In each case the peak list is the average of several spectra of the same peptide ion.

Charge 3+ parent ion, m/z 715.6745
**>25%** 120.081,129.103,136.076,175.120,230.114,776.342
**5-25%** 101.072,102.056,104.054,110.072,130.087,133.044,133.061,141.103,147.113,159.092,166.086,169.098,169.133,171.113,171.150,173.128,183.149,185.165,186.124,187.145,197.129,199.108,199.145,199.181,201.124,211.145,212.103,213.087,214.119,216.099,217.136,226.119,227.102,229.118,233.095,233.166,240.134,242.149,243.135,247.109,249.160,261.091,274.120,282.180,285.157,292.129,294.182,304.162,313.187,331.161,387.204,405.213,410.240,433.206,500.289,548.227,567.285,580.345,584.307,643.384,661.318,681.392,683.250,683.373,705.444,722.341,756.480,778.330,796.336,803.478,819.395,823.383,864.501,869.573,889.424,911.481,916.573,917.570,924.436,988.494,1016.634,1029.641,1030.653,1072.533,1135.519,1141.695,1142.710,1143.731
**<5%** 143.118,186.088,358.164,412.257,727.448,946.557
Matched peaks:
- 147.113: y1
- 722.341: y6
- 823.383: y7
- 924.436: y8
- 129.103: y1-H2O
- 130.087: y1-NH3
- 567.285: y10-NH3++
- 102.056: E immonium
- 104.054: M immonium
- 133.044: C(cam) immonium
- 136.076: Y immonium
Candidate: SGC(cam)TN(deam)YLPTLITTSDELMK
Probability correct: 60%
Could also be: other 40%

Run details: Sample: Escherichia coli. The peptide ions were fragmented by HCD.